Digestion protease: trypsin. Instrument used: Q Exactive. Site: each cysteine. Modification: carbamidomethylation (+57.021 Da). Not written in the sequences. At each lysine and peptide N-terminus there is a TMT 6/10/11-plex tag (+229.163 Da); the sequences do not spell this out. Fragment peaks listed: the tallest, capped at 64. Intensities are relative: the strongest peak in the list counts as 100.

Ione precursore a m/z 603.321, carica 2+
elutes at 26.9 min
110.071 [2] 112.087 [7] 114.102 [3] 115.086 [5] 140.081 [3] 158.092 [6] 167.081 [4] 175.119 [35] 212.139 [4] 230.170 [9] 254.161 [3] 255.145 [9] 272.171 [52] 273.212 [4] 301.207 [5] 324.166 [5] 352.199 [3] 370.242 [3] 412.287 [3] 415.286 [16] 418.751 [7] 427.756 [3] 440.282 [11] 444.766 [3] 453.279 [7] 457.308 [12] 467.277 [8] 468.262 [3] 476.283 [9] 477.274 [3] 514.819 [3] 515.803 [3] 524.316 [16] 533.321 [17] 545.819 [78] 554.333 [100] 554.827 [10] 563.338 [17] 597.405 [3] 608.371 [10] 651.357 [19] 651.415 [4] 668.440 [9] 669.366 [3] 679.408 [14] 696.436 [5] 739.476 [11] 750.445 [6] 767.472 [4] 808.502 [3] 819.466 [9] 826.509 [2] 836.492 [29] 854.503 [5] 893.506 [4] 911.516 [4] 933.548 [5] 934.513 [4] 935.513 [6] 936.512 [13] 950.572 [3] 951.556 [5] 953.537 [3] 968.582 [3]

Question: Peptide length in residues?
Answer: The peptide has 9 residues.

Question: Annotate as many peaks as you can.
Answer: y1 +R at 175.119 | y2 +P at 272.171 | b1 +A at 301.207 | b2 +R at 457.308 | b5 +PAA at 696.436 | b6 +A at 767.472 | y1-17 at 158.092 | y2-18 at 254.161 | y2-17 at 255.145 | y7-98 at 651.357 | b2-17 at 440.282 | b4-17 at 608.371 | b5-17 at 679.408 | b6-17 at 750.445 | b7-98 at 836.492 | b7-98^2 at 418.751 | b8-98 at 933.548 | b8-98^2 at 467.277 | a1 at 273.212 | a5 at 668.440 | a6 at 739.476 | precursor-98^2 at 554.333 | imm(R-17) at 112.087 | tag ion at 230.170

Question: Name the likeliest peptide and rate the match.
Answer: ARPAAAS(ph)PR
Conf.: 0.99

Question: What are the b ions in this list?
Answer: b1, b2, b5 and b6.

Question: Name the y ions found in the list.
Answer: y1 and y2.

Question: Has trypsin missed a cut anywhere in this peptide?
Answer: There are none.

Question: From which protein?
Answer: LEM domain-containing protein 2 (LEMD2, Q8NC56), residues 76 to 84.